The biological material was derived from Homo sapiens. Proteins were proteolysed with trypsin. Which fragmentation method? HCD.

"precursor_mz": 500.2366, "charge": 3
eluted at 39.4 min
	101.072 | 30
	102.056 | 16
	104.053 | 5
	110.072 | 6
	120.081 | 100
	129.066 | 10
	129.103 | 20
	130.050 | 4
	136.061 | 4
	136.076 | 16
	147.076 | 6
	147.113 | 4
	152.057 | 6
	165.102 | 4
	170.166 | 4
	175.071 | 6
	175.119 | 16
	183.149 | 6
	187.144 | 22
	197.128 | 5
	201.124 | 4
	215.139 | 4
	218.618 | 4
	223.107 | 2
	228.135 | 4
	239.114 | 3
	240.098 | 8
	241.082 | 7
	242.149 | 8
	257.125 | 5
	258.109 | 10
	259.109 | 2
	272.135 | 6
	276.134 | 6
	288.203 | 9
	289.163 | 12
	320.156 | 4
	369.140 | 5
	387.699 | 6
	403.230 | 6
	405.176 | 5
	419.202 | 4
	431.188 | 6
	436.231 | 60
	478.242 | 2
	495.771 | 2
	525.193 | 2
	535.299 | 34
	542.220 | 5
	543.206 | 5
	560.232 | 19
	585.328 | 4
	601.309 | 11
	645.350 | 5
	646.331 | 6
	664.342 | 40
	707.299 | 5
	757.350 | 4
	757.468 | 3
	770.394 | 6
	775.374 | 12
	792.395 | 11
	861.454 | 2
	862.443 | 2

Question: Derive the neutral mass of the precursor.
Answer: 1497.688 Da, the result of (m/z minus 1.00728) times 3.

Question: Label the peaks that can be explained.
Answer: 175.119: y(1) +R, 289.163: y(2) +N, 436.231: y(3) +F, 218.618: y(3)^2+, 535.299: y(4) +V, 664.342: y(5) +E, 792.395: y(6) +Q, 175.071: b(2) +SS, 431.188: b(4) +QQ, 560.232: b(5) +E, 707.299: b(6) +F, 272.135: y(2)-NH3, 419.202: y(3)-NH3, 646.331: y(5)-H2O, 775.374: y(6)-NH3, 387.699: y(6)-H2O^2+, 542.220: b(5)-H2O, 543.206: b(5)-NH3, 147.076: a(2), 240.098: internal QE-H2O, 257.125: internal QQ, 258.109: internal QE, 276.134: internal FQ, 405.176: internal QEF, 101.072: imm. Q, 102.056: imm. E, 120.081: imm. F

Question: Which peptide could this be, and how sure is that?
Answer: SSQQEFQEVFNR
Chance of being right: 99%

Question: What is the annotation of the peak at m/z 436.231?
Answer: The ion observed at m/z 436.231 is y(3). It represents the last 3 residues (FNR), charge 1+.

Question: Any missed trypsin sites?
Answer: Missed sites: 0.

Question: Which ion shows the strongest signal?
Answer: m/z 120.081 is assigned as imm. F, that is, the immonium ion of phenylalanine.

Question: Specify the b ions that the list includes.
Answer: b2, b4, b5 and b6.